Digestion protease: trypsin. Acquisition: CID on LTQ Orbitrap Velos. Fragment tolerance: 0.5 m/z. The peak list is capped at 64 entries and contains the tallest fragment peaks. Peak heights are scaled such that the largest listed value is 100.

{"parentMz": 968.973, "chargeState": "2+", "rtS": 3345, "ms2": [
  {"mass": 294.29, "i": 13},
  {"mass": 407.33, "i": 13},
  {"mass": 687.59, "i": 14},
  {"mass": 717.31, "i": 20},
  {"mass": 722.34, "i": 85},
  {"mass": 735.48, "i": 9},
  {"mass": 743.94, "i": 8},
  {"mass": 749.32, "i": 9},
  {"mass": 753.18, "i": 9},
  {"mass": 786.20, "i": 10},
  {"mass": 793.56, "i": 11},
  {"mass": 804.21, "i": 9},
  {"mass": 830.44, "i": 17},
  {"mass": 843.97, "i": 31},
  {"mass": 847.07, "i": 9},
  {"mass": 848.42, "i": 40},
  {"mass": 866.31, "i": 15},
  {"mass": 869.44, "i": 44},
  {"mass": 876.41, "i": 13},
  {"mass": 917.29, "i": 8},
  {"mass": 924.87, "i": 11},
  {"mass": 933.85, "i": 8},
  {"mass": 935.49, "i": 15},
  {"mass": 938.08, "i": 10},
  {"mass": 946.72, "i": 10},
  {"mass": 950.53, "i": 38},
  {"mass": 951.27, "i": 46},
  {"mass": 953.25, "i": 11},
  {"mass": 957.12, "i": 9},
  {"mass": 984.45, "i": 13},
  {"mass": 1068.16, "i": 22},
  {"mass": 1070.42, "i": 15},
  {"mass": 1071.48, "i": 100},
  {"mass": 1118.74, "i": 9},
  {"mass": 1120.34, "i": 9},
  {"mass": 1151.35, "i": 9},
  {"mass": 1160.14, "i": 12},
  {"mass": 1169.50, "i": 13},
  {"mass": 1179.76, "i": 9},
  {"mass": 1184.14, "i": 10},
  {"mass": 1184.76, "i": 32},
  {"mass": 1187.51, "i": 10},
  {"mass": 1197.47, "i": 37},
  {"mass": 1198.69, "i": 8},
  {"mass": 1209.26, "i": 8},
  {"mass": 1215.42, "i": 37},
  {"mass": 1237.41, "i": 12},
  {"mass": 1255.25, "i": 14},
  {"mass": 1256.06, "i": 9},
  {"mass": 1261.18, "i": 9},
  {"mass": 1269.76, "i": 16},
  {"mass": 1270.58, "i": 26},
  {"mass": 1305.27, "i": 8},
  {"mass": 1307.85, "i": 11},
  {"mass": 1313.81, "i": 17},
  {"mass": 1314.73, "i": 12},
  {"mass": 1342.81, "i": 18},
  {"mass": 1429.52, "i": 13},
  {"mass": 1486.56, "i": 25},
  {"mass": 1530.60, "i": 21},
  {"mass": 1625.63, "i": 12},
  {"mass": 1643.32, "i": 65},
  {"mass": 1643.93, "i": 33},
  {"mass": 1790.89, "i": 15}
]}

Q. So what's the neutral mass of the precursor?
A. The neutral mass is 1935.931 Da, from (m/z − 1.00728) × 2.

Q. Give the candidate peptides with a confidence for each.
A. SYTVGSSALSDFPM[+15.9949]AIFK, 95% or SYTVGSSALSDFP[+15.9949]MAIFK, 5%
Same sequence; the site is what is uncertain.

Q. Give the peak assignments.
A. 1071.48 is y9; 722.34 is y6; 869.44 is y7; 848.42 is b9-H2O; 1197.47 is b12-H2O; 1215.42 is b12; 1643.93 is b16; 1184.76 is y10; 843.97 is y16^2; 1486.56 is y14; 1530.60 is b15; 1342.81 is y12; 1790.89 is b17; 866.31 is b9; 935.49 is b10-H2O; 407.33 is y3; 1429.52 is y13; 984.45 is y8; 294.29 is y2; 1625.63 is b16-H2O; 793.56 is y15^2; 953.25 is b10; 1187.51 is a12; 753.18 is b8; 743.94 is y14^2

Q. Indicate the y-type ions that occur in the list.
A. y2, y3, y6, y7, y8, y9, y10, y12, y13, y14, y15 and y16.

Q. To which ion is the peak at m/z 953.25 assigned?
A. That's b10 at m/z 953.25, in other words the first 10 residues (SYTVGSSALS), charge 1+.